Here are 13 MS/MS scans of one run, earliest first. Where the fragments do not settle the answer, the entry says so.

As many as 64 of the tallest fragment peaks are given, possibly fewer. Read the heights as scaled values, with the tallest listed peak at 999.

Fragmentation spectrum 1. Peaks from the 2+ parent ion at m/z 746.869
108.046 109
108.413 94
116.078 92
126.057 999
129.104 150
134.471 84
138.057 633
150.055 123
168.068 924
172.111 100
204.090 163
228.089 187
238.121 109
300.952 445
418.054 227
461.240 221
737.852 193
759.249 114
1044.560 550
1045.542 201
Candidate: no reliable match
Neutral mass: 1491.723 Da

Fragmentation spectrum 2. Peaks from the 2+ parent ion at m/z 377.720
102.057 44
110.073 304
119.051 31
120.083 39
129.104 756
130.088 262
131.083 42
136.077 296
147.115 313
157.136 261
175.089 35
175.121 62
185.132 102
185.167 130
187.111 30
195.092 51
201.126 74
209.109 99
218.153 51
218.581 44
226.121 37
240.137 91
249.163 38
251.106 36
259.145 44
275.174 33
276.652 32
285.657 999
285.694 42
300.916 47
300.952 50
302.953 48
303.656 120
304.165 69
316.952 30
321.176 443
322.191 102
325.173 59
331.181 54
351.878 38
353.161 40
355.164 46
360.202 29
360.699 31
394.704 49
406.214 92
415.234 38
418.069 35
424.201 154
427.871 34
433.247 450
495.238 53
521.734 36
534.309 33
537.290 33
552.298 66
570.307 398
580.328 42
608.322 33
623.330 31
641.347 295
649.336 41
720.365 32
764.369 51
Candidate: LAHANTK
Assignment confidence: toss-up
Neutral mass: 753.425 Da
Fragment assignments: immonium H (110.07), y1-H2O (129.10), y1-NH3 (130.09), y1 (147.12), a2 (157.14), b2 (185.13), y5-H2O 2+ (276.65), y5 2+ (285.66), y6 2+ (321.18), b3 (322.19), y4-H2O (415.23), internal-HANT (424.20), y4 (433.25), y5-H2O (552.30), y5 (570.31), a6 (580.33), b6 (608.32), y6-H2O (623.33), y6 (641.35)

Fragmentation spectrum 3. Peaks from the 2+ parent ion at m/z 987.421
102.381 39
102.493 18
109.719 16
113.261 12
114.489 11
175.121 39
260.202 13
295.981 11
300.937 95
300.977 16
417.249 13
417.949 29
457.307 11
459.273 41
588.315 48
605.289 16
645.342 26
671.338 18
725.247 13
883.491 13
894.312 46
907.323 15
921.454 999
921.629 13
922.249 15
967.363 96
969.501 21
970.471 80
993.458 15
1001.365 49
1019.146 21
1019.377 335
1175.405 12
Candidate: no reliable match
Neutral mass: 1972.827 Da

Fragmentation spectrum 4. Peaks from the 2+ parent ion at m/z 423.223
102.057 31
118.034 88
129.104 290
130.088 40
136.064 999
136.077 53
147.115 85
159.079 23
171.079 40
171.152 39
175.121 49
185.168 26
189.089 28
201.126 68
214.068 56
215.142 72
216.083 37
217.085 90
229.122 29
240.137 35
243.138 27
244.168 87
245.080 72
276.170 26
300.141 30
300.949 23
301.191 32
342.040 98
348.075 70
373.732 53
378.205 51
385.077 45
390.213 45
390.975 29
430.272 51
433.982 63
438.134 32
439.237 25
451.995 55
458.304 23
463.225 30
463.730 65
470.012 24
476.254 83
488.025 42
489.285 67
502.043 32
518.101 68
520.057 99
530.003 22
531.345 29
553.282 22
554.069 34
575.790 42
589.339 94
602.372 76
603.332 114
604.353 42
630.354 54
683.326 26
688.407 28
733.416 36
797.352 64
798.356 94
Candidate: unidentified
Neutral mass: 844.431 Da

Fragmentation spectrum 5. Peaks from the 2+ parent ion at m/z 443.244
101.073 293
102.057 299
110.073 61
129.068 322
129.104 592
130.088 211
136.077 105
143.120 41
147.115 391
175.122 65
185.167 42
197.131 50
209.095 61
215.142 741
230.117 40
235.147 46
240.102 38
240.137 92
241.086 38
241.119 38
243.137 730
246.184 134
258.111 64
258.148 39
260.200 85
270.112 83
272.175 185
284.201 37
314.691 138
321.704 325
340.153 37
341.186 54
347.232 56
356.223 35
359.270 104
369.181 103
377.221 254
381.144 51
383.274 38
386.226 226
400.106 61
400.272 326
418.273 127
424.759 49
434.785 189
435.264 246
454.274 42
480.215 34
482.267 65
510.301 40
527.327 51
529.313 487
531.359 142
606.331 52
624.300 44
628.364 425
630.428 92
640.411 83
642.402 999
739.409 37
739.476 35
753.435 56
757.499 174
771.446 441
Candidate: GAEPGDVLK
Assignment confidence: likely
Neutral mass: 884.473 Da
Fragment assignments: a2 (101.07), immonium E (102.06), b2 (129.07), y1-H2O (129.10), y1-NH3 (130.09), y1 (147.12), a3 (230.12), b3-H2O (240.10), b3 (258.11), y2 (260.20), internal-PGD (270.11), y6 2+ (314.69), y3 (359.27), internal-PGDV (369.18), internal-PGDVL (482.27), y7-H2O (739.41)
Likely co-fragmented peptide: IEIEKPR, 2+, precursor 442.77. Ions: y1 (175.12), b2 (243.14), y2 (272.18), b3 (356.22), y3 (400.27), y4 (529.31), y5 (642.40), y6 (771.45)

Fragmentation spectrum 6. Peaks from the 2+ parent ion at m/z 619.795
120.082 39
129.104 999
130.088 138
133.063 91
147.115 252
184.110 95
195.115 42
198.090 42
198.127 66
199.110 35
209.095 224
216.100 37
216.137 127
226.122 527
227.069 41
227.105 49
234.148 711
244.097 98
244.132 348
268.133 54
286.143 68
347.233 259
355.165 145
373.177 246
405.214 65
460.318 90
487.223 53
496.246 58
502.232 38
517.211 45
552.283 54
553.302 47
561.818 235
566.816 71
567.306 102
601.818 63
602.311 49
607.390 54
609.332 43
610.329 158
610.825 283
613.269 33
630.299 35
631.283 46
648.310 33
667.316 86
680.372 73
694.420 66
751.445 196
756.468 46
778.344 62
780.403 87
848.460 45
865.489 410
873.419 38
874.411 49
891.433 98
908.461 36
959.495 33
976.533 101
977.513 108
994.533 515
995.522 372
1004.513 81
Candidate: DQSQLDFTER
Assignment confidence: very likely
Chemical formula: C51H79N15O21
Monoisotopic mass: 1237.5575 Da
Neutral mass: 1237.575 Da
Fragment assignments: immonium F (120.08), a2 (216.10), b2-NH3 (227.07), b2 (244.10), y3 (405.21), y4 (552.28), y5 (667.32), y6 (780.40), y7-NH3 (891.43), y7 (908.46)
Likely co-fragmented peptide: DKENGSFLLSK, 2+, precursor 619.33. Ions: y1 (147.12), y2 (234.15), b2 (244.13), y3 (347.23), b3 (373.18), y4 (460.32), b4 (487.22), y5 (607.39), y6 (694.42), y7 (751.45), b7 (778.34), y8 (865.49), y9 (994.53)

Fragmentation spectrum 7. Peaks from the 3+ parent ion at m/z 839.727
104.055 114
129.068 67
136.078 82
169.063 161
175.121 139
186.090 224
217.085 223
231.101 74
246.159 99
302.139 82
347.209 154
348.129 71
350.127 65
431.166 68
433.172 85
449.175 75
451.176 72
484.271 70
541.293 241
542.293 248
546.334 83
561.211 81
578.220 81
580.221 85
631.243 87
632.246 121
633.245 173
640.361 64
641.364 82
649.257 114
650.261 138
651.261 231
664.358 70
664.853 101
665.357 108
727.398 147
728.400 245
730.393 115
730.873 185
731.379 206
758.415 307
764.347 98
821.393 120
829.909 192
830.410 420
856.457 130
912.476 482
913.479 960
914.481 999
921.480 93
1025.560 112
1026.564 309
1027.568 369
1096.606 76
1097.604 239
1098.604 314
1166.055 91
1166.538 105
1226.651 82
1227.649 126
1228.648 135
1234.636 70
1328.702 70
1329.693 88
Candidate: no reliable match
Neutral mass: 2516.159 Da

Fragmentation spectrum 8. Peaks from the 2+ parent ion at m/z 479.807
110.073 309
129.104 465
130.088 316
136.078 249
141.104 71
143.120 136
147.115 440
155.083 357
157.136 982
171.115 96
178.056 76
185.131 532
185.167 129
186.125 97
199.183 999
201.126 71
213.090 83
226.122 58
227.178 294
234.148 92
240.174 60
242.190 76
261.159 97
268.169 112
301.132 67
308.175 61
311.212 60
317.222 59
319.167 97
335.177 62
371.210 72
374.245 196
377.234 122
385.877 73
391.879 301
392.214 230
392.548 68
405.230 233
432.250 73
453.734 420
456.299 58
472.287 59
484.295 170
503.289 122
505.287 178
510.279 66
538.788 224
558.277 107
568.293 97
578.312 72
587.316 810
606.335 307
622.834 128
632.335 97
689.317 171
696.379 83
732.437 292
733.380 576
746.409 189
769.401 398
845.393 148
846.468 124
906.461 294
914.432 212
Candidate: ILSGITLNK
Assignment confidence: toss-up
Neutral mass: 957.599 Da
Fragment assignments: y1-H2O (129.10), y1-NH3 (130.09), y1 (147.12), a2 (199.18), b2 (227.18), y2 (261.16), y3 (374.25), y7 (732.44)

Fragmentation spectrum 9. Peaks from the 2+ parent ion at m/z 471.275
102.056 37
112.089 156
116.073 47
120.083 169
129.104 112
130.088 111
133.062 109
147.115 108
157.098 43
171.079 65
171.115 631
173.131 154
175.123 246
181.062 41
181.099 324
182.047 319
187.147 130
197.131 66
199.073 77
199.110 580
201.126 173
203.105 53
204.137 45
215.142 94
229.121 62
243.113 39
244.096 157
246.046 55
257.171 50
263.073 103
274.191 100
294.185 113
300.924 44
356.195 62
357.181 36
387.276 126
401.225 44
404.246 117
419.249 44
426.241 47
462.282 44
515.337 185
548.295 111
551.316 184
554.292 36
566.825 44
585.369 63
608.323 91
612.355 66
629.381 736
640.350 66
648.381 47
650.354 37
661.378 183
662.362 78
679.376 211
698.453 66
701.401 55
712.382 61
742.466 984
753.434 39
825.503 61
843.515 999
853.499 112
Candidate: none found
Neutral mass: 940.535 Da

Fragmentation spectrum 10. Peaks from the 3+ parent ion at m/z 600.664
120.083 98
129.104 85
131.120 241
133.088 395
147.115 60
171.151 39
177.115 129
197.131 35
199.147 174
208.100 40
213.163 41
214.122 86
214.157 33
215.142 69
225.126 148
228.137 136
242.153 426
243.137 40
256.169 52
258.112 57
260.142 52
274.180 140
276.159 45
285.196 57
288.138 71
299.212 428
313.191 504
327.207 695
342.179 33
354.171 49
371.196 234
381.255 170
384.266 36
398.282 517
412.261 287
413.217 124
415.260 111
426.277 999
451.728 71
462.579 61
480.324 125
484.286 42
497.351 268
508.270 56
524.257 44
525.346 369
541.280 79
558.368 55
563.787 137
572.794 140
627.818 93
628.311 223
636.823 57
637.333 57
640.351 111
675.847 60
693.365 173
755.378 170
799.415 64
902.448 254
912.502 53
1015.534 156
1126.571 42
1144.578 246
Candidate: none found
Neutral mass: 1798.970 Da

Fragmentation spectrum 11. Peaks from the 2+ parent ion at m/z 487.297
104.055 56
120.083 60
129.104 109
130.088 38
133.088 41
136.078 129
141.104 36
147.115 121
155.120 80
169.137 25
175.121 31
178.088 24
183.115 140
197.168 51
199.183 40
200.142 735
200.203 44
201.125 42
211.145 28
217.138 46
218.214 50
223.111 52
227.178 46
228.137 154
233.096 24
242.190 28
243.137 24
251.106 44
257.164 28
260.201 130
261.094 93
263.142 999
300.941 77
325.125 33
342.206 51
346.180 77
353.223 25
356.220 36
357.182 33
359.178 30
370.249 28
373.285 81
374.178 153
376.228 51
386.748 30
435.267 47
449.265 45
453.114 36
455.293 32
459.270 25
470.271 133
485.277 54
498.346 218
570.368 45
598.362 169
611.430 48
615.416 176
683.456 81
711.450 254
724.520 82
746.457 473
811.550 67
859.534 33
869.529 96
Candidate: NLMEIILK
Assignment confidence: very likely
Chemical formula: C44H80N10O12S
Monoisotopic mass: 972.5678 Da
Neutral mass: 972.579 Da
Fragment assignments: immonium M (104.06), y1-H2O (129.10), y1-NH3 (130.09), y1 (147.12), a2 (200.14), b2 (228.14), y2-H2O (242.19), y2 (260.20), internal-EII (356.22), b3 (359.18), y3 (373.29), internal-LME (374.18), y5 (615.42), y6 (746.46)

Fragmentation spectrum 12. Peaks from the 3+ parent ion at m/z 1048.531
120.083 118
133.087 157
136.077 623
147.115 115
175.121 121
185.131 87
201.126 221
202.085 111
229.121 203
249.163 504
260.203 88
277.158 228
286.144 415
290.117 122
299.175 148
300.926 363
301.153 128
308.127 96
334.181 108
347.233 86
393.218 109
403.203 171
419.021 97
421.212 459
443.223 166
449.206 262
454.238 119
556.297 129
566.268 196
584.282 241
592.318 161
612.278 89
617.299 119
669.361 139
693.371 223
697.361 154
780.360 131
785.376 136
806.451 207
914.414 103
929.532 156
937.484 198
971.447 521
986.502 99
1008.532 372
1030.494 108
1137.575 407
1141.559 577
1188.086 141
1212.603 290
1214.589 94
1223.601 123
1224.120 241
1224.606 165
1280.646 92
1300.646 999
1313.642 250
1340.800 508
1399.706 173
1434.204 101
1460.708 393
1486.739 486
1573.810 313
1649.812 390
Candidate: no confident match
Neutral mass: 3142.571 Da

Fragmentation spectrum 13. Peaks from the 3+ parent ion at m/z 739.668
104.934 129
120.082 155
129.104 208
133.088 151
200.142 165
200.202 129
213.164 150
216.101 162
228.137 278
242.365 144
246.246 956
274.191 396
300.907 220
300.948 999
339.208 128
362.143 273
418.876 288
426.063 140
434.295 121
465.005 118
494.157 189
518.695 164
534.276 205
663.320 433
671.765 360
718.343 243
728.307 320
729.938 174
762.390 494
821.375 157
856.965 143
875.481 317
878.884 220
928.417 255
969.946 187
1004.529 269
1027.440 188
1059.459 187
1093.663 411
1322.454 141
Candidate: none found
Neutral mass: 2215.982 Da

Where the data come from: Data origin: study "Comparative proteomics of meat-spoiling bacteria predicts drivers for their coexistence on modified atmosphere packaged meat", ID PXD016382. Sample details: material: bacterial cells; medium: meat simulation medium; time: exponential growth phase. Proteolytic enzyme: trypsin. Instrument = Q Exactive HF-X; fragmentation = HCD.